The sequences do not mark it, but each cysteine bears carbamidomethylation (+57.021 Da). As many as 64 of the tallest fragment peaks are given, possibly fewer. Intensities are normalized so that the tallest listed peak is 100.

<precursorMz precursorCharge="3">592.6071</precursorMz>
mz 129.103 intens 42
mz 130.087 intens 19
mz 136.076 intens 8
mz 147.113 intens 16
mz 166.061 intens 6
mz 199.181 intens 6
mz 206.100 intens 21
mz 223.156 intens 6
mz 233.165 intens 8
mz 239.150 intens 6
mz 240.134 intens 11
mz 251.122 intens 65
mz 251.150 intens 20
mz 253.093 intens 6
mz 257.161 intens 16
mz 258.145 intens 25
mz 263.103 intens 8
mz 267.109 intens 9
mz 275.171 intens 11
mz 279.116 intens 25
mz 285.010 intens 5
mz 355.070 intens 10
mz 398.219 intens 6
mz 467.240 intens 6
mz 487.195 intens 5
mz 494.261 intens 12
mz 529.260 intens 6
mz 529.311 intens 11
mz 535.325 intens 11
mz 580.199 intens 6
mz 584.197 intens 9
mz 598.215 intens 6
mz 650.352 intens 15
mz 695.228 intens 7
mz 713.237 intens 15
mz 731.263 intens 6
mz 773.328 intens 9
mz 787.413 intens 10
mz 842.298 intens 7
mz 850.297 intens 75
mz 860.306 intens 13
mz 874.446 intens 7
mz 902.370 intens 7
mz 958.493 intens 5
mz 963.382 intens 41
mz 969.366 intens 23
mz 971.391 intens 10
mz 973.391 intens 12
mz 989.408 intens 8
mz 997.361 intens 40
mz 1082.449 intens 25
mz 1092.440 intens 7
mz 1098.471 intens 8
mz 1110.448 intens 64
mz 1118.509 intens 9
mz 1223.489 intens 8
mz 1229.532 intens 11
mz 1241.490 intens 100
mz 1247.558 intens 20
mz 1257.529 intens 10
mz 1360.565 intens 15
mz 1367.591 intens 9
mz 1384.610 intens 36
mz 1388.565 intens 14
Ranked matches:
* MFLHEDESHDFIQK: 0.99
Modified residues: none; Monoisotopic mass: 1774.7985 Da; Bond coverage: 12 of 13; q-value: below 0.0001; Protein: Uncharacterized protein (FUT82_06750, A0A0B7GW28); Protein positions: 177-190; Neutral mass: 1774.799 Da
Annotated peaks: y1 at 147.113 | y2 at 275.171 | y4 at 535.325 | y5 at 650.352 | y6 at 787.413 | y7 at 874.446 | y9 at 1118.509 | y10 at 1247.558 | y11 at 1384.610 | b2 at 279.116 | b4 at 529.260 | b6 at 773.328 | b7 at 902.370 | b8 at 989.408 | b10 at 1241.490 | b11 at 1388.565 | y1-H2O at 129.103 | y1-NH3 at 130.087 | y2-H2O at 257.161 | y2-NH3 at 258.145 | y10-H2O at 1229.532 | y11-NH3 at 1367.591 | b8-H2O at 971.391 | b10-H2O at 1223.489 | a2 at 251.122 | a11 at 1360.565 | LH-CO internal at 223.156 | LH internal at 251.150 | HD internal at 253.093 | DF internal at 263.103 | HE internal at 267.109 | FLH internal at 398.219 | SHDF internal at 487.195

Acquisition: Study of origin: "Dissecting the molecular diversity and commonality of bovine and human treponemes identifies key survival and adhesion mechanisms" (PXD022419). Sample conditions: organism: Treponema phagedenis; material: cell pellet. For digestion, trypsin was used. The instrument in this experiment was Q Exactive.